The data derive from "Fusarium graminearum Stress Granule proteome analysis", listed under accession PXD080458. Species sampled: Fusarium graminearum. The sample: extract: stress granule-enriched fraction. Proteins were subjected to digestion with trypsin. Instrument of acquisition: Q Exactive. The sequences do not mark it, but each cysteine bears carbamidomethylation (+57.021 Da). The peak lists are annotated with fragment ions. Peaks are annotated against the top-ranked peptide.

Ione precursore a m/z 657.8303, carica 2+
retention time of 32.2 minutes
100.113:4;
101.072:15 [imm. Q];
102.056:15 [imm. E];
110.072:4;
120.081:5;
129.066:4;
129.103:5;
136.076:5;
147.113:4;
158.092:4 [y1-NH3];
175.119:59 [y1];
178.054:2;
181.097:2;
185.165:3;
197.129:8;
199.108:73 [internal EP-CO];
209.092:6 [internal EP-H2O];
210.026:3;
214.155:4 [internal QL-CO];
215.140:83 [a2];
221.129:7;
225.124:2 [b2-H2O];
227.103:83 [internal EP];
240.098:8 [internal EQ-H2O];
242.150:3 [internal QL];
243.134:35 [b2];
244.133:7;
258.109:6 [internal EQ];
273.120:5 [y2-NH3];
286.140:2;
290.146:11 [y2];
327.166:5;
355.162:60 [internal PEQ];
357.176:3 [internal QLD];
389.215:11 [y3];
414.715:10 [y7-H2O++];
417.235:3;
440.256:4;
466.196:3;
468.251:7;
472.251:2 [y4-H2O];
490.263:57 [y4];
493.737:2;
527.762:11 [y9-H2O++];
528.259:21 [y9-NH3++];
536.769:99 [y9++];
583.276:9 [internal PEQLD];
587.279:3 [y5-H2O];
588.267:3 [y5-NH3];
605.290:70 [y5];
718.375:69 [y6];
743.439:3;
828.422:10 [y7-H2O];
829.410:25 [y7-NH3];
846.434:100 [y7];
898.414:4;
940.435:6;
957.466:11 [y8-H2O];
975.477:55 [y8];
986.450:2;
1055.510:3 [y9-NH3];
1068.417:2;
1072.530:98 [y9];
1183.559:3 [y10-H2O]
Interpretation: LEPEQLDTVDR
Confidence in the match: 0.99
Chemical formula: C55H91N15O22 | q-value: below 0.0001 | Neutral mass: 1313.646 Da